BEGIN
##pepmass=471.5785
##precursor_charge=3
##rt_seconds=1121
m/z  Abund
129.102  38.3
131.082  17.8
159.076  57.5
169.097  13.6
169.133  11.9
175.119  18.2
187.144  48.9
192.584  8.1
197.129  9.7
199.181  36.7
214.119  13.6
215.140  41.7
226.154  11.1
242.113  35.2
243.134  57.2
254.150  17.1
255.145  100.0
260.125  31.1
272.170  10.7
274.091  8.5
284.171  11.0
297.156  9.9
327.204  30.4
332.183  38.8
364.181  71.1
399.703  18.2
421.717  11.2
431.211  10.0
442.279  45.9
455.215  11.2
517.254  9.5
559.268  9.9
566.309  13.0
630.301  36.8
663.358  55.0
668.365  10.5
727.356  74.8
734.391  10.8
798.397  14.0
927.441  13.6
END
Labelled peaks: 284.171 y2 +HK, 431.211 y3 +M[Oxidation], 559.268 y4 +Q, 630.301 y5 +A, 727.356 y6 +P, 364.181 y6²⁺, 798.397 y7 +A, 399.703 y7²⁺, 927.441 y8 +E, 159.076 b2 +TG, 260.125 b3 +T, 129.102 y1-H2O, 566.309 y5-CH4SO, 663.358 y6-CH4SO, 332.183 y6-CH4SO²⁺, 734.391 y7-CH4SO, 455.215 y8-H2O²⁺, 242.113 b3-H2O, 668.365 b7-H2O, 131.082 a2, 297.156 internal-PAQ
Possible identities: {"TGTLIEAPAQM[Oxidation]HK": "99%"}
Formula: C60H101N17O20S
Theoretical neutral mass: 1411.7130 Da
Mass error: +0.5 ppm
Intensity explained: 54%
Backbone bonds with an ion: 9 of 12
Protein: Multicopper oxidase abr1 (abr1, Q4WZB4)
Measured neutral mass: 1411.714 Da
Cleavage: one end was not made by the enzyme
Residues the ladder does not order: T1-G2, H12-K13

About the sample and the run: Experimental condition: material: resting conidia. The proteins were cleaved with trypsin. Recorded on Q Exactive.